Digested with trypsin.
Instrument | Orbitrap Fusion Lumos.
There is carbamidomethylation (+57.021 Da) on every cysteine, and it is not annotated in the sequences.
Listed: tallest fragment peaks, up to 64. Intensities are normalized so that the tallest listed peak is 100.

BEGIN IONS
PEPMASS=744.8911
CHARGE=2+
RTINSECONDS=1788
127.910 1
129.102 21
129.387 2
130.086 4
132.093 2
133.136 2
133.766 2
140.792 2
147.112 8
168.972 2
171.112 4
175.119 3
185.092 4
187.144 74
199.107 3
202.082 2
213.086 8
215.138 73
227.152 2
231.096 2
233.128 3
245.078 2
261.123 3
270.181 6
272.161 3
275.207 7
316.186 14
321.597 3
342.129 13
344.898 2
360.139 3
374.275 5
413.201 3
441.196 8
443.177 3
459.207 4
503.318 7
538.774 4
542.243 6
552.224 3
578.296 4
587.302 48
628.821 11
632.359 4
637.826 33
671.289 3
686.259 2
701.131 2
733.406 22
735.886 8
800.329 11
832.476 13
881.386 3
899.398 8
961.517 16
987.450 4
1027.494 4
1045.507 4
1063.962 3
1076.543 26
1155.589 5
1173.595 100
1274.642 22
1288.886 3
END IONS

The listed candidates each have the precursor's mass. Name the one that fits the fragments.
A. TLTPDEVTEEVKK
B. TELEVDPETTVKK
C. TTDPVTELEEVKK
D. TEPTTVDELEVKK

Answer: A
Ion types: b and y; matched: 16 for A, 4 for B, 5 for C and 5 for D.

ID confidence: 0.99
Assigned peaks:
y10+	1173.595
a2+	187.144
b2+	215.138
y10++	587.302
y11++	637.826
y9+	1076.543
y11+	1274.642
y6+	733.406
y1-H2O+	129.102
y8+	961.517
b3+	316.186
int(PDE)	342.129
y7+	832.476
y11-H2O++	628.821
int(PD)	213.086
int(PDEV)	441.196
y1+	147.112
p-H2O++	735.886
y2+	275.207
y4+	503.318
int(PDEVT)	542.243
y3+	374.275
y10-H2O+	1155.589
int(EVTE)	459.207
int(PD-CO)	185.092
y1-NH3+	130.086
y5+	632.359
y10-H2O++	578.296
int(TP-CO)	171.112
y9++	538.774
int(PDEVTE)	671.289
int(TPDE)	443.177
int(TP)	199.107
int(TEE)	360.139
int(DE)	245.078
int(TE)	231.096